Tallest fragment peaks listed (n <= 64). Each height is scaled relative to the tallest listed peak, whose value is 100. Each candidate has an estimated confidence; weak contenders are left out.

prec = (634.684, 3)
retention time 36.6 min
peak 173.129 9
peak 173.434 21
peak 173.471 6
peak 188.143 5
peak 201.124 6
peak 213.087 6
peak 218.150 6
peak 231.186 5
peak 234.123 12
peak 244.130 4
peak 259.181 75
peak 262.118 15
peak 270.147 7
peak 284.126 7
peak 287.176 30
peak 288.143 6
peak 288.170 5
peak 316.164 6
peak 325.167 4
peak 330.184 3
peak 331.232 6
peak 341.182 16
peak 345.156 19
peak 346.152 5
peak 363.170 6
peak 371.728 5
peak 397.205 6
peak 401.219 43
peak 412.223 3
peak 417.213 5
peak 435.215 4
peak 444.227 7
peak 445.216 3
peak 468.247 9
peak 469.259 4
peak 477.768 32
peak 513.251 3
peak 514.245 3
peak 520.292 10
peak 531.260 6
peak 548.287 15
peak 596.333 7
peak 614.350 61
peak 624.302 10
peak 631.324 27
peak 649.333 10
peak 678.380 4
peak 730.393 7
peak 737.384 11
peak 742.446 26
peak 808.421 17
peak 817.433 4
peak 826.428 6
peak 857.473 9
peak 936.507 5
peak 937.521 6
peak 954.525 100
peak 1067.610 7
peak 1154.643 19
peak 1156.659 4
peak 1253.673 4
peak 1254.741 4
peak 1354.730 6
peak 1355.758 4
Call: (+26.02)-IFNFTVSIPDKPGELAK [90%]
Share of listed intensity explained: 73% | Bonds covered: 12 of 16 | Protein: threonine ammonia-lyase (ilvA, D5RDB3) | Residues: 323-339 | Protein's organism: Fusobacterium nucleatum
Matched peaks:
peak 173.129 9 <?>
peak 173.434 21 <?>
peak 173.471 6 <?>
peak 188.143 5 <?>
peak 201.124 6 <y2-17>
peak 213.087 6 <PD internal>
peak 218.150 6 <y2>
peak 231.186 5 <?>
peak 234.123 12 <FN-28 internal>
peak 244.130 4 <DK internal>
peak 259.181 75 <a2>
peak 262.118 15 <FN internal>
peak 270.147 7 <?>
peak 284.126 7 <PGE internal>
peak 287.176 30 <b2>
peak 288.143 6 <?>
peak 288.170 5 <?>
peak 316.164 6 <?>
peak 325.167 4 <?>
peak 330.184 3 <?>
peak 331.232 6 <y3>
peak 341.182 16 <PDK internal>
peak 345.156 19 <?>
peak 346.152 5 <?>
peak 363.170 6 <?>
peak 371.728 5 <y7^2>
peak 397.205 6 <PGEL internal>
peak 401.219 43 <b3>
peak 412.223 3 <?>
peak 417.213 5 <?>
peak 435.215 4 <?>
peak 444.227 7 <?>
peak 445.216 3 <?>
peak 468.247 9 <PGELA internal>
peak 469.259 4 <?>
peak 477.768 32 <y9^2>
peak 513.251 3 <?>
peak 514.245 3 <?>
peak 520.292 10 <a4>
peak 531.260 6 <b4-17>
peak 548.287 15 <b4>
peak 596.333 7 <?>
peak 614.350 61 <y6>
peak 624.302 10 <PDKPGE internal>
peak 631.324 27 <b5-18>
peak 649.333 10 <b5>
peak 678.380 4 <?>
peak 730.393 7 <b6-18>
peak 737.384 11 <?>
peak 742.446 26 <y7>
peak 808.421 17 <?>
peak 817.433 4 <?>
peak 826.428 6 <?>
peak 857.473 9 <y8>
peak 936.507 5 <y9-18>
peak 937.521 6 <?>
peak 954.525 100 <y9>
peak 1067.610 7 <y10>
peak 1154.643 19 <y11>
peak 1156.659 4 <?>
peak 1253.673 4 <?>
peak 1254.741 4 <?>
peak 1354.730 6 <?>
peak 1355.758 4 <?>

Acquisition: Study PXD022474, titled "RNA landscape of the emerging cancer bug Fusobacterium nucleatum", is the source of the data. Source organism: Fusobacterium nucleatum subsp. nucleatum ATCC 23726. Conditions of this sample: strain: ATCC 23726. Digestion enzyme: trypsin. The spectra come from Orbitrap Fusion, and fragmentation was by HCD.